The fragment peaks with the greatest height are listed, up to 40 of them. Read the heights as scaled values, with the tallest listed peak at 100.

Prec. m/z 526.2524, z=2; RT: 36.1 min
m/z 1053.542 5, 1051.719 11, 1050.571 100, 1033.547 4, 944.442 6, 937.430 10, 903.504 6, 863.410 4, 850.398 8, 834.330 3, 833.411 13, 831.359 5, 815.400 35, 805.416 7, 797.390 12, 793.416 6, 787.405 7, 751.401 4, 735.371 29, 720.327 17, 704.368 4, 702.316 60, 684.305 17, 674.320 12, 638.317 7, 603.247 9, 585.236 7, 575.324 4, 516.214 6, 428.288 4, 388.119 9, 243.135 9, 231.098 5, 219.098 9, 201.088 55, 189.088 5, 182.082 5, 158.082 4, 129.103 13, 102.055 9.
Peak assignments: 102.055 a1; 201.088 y2-H2O; 219.098 y2; 231.098 a2; 243.135 internal IE; 388.119 b3-H2O; 428.288 internal KSVI; 516.214 b4-H2O; 603.247 b5-H2O; 702.316 b6-H2O; 720.327 b6; 793.416 y7; 805.416 a7; 815.400 b7-H2O; 833.411 b7; 944.442 b8-H2O
Candidate: EEM[Oxidation]KSVIEA
Probability correct: 90%
Chemical formula: C43H74N10O18S | Calculated mass: 1050.4903 Da | Precursor error: -0.1 ppm | Backbone bonds with an ion: 3 of 8 | Source protein: Ribosome-recycling factor, mitochondrial (MRRF, Q96E11) | Organism: Homo sapiens | Precursor neutral mass: 1050.490 Da

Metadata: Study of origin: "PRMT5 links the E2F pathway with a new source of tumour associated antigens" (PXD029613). Organism: Homo sapiens. Recorded for this sample: strain: HCT116; material: colon cancer cells. The peptides were analyzed without enzymatic digestion. Mass spectrometer used: Orbitrap Fusion Lumos.